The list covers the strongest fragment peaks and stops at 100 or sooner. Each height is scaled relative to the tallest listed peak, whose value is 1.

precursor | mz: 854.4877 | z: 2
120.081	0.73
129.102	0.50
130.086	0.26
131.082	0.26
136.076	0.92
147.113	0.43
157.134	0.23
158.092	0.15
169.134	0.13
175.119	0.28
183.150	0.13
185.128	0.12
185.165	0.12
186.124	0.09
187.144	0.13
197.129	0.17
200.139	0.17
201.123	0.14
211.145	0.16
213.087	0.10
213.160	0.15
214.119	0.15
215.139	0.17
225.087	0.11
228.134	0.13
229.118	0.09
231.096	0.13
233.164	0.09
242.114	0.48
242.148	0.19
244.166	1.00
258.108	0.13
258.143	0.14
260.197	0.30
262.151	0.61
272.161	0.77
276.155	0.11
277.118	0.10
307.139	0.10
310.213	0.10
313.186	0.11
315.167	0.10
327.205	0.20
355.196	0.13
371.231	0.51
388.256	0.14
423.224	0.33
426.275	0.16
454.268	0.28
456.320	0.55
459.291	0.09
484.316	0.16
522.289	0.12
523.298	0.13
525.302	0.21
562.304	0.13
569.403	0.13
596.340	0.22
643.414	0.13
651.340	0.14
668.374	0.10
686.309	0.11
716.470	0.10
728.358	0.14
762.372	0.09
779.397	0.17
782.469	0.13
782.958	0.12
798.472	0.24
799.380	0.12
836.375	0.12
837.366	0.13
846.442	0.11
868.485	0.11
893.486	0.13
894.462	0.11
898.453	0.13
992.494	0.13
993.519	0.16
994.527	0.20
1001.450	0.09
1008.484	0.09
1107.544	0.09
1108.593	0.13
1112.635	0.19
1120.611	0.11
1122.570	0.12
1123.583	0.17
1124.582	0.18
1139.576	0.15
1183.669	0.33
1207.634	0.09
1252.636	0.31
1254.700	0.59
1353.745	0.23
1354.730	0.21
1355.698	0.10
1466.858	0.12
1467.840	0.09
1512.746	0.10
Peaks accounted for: y1 +K = 147.113; y2 +L = 260.197; y4 +PV = 456.320; y5 +L = 569.403; y6 +F = 716.470; y9 +MQH = 1112.635; y10 +A = 1183.669; y11 +A = 1254.700; y13 +LV = 1466.858; y14++ +P = 782.469; b2 +[+57.0215]-SP = 242.114; b3 +L = 355.196; b4 +V = 454.268; b5 +A = 525.302; b6 +A = 596.340; b9 +MQH = 992.494; b10 +F = 1139.576; b11 +L = 1252.636; y1-H2O = 129.102; y1-NH3 = 130.086; a2 = 214.119; a3 = 327.205; int(VAA) = 242.148; int(PLV) = 310.213; imm(F) = 120.081
What it could be:
#1 [+57.0215]-SPLVAAMQHFLPVLK: moderate, 80%
Precursor neutral mass: 1706.961 Da

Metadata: In terms of species, the sample is from Homo sapiens. Conditions of this sample: material: anti-Flag immunoprecipitate from whole-cell lysate; extract: Flag affinity pull-down, SDS-PAGE gel bands. Cleaved with trypsin. Instrument: Q Exactive HF (fragmentation by HCD).